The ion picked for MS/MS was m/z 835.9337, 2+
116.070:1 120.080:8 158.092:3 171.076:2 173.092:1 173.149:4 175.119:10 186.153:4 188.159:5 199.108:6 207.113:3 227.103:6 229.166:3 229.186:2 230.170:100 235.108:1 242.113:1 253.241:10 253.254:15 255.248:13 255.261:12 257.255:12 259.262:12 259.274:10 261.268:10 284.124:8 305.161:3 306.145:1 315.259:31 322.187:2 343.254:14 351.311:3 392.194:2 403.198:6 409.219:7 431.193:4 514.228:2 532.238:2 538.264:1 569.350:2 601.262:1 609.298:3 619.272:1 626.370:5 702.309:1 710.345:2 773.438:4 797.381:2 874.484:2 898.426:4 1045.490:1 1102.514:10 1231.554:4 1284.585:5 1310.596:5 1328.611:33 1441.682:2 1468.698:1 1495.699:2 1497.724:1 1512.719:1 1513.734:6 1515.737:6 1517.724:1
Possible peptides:
* [TMT6plex]-IPEGFTSTAESFR (firm)
PTMs: a TMT 6/10/11-plex tag on the N-terminus | Elemental formula: C72[13C]4H116N17[15N]O24 | Precursor error: +0.8 ppm | Bond coverage: 12 of 12 | Order not fixed by the main ion series: none
Fragment assignments:
116.070 1 ?
120.080 8 immonium F
158.092 3 y1-NH3
171.076 2 ?
173.092 1 ?
173.149 4 ?
175.119 10 y1
186.153 4 ?
188.159 5 ?
199.108 6 ?
207.113 3 ?
227.103 6 ?
229.166 3 ?
229.186 2 ?
230.170 100 intact tag
235.108 1 ?
242.113 1 ?
253.241 10 ?
253.254 15 ?
255.248 13 ?
255.261 12 ?
257.255 12 ?
259.262 12 ?
259.274 10 ?
261.268 10 ?
284.124 8 internal PEG
305.161 3 y2-NH3
306.145 1 internal GFT
315.259 31 a1
322.187 2 y2
343.254 14 b1
351.311 3 ?
392.194 2 y3-NH3
403.198 6 ?
409.219 7 y3
431.193 4 internal PEGF
514.228 2 ?
532.238 2 internal PEGFT
538.264 1 y4
569.350 2 b3
601.262 1 ?
609.298 3 y5
619.272 1 internal PEGFTS
626.370 5 b4
702.309 1 ?
710.345 2 y6
773.438 4 b5
797.381 2 y7
874.484 2 b6
898.426 4 y8
1045.490 1 y9
1102.514 10 y10
1231.554 4 y11
1284.585 5 ?
1310.596 5 y12-H2O
1328.611 33 y12
1441.682 2 ?
1468.698 1 ?
1495.699 2 ?
1497.724 1 ?
1512.719 1 ?
1513.734 6 ?
1515.737 6 ?
1517.724 1 ?

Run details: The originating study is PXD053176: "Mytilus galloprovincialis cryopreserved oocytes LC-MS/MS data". The biological material was derived from Mytilus galloprovincialis. Conditions of this sample: material: oocytes; multiplexed conditions: seawater control, DMSO 1.5 M, ethylene glycol 1.5 M, each cryoprotectant with flash freezing or monitored slow freezing; fraction: 5. Proteins were proteolysed with trypsin. Source instrument: LTQ Orbitrap Elite.